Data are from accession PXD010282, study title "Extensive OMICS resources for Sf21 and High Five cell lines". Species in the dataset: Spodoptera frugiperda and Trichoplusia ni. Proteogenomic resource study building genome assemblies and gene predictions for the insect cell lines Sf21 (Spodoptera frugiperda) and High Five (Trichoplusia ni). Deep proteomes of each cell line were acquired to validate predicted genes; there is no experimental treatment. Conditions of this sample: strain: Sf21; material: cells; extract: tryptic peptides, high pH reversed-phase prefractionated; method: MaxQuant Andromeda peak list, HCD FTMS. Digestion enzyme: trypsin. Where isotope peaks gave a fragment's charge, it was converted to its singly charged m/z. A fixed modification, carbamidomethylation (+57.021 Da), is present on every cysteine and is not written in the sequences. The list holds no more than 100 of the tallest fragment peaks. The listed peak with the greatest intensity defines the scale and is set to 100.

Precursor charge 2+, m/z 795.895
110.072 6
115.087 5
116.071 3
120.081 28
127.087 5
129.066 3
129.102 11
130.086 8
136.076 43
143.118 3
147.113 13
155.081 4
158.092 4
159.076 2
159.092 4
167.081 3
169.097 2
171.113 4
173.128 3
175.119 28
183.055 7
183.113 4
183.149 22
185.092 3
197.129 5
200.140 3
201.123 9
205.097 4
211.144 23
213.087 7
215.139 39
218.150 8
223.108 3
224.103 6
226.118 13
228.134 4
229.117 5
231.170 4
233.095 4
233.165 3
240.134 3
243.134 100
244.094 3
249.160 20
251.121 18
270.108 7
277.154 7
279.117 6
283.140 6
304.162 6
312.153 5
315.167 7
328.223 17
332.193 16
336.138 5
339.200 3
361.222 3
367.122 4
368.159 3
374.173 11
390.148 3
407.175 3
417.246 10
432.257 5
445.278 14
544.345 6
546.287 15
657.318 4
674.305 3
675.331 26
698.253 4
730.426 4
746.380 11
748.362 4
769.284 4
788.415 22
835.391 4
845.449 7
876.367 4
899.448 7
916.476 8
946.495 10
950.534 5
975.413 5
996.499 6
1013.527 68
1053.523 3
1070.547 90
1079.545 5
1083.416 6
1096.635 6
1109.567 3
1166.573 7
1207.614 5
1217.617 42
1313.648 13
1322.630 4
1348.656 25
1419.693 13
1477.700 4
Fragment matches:
y1: 175.119
y2: 304.162
y3: 417.246
y4: 546.287
y5: 675.331
y6: 788.415
y8: 1013.527
y9: 1070.547
y10: 1217.617
y11: 1348.656
y12: 1477.700
b2: 243.134
b3: 374.173
y1-NH3: 158.092
y8-NH3: 996.499
y9-NH3: 1053.523
a2: 215.139
GP-CO internal: 127.087
GP internal: 155.081
FG internal: 205.097
PQ internal: 226.118
MF-CO internal: 251.121
MF internal: 279.117
GPQ internal: 283.140
MFG internal: 336.138
PQI internal: 339.200
imm(F): 120.081
Assignment: IEMFGPQIEEIER
Est. probability: 0.99
Mods: none; Chemical formula: C70H111N17O23S; Calculated mass: 1589.7759 Da; Source protein: Structural maintenance of chromosomes protein (LOC118268960, A0A2H1WK95); Position in protein: 747-759; Neutral mass: 1589.775 Da; Residues whose order the peaks leave open: P6-Q7